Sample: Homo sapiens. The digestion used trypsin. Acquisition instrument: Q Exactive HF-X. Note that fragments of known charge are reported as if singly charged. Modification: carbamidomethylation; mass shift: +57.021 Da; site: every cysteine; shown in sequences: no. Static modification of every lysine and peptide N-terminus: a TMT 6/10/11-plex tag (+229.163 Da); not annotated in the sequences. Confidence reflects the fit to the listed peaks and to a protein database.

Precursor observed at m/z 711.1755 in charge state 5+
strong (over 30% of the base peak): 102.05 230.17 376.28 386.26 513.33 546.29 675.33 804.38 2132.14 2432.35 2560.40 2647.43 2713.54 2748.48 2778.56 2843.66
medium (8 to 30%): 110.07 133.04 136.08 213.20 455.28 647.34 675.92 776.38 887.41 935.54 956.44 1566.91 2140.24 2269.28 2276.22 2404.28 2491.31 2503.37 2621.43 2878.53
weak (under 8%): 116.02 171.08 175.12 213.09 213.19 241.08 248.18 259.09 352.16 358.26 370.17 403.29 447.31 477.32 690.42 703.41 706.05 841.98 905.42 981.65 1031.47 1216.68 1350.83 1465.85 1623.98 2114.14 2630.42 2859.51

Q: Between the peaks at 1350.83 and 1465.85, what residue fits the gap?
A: The two peaks differ by 115.02; this matches aspartate (D), residue mass 115.03.

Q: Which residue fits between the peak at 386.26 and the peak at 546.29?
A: The residue matching the gap of 160.03 is cysteine (C) with carbamidomethylation, residue mass 160.03.

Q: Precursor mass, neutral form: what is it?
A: (m/z − 1.00728) × 5 = 3550.841 Da.

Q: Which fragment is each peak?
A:
376.28	y1 +K
513.33	y2 +H
1350.83	y7
675.92	y7^2
1465.85	y8 +D
1566.91	y9 +T
2140.24	y12 +KTD
2269.28	y13 +E
2432.35	y14 +Y
1216.68	y14^2
2503.37	y15 +A
2560.40	y16 +G
2647.43	y17 +S
2748.48	y18 +T
386.26	b2 +GV
546.29	b3 +C
675.33	b4 +E
804.38	b5 +E
905.42	b6 +T
2630.42	y17-NH3
2859.51	y19-H2O
887.41	b6-H2O
1031.47	b8-H2O
358.26	a2
647.34	a4
776.38	a5
241.08	internal EE-H2O
259.09	internal EE
102.05	imm. E
110.07	imm. H
133.04	imm. C(cam)
136.08	imm. Y
230.17	cleaved tag

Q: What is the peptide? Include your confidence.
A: GVCEETSGAYEKTDTDGKFLYHK
Assignment confidence: secure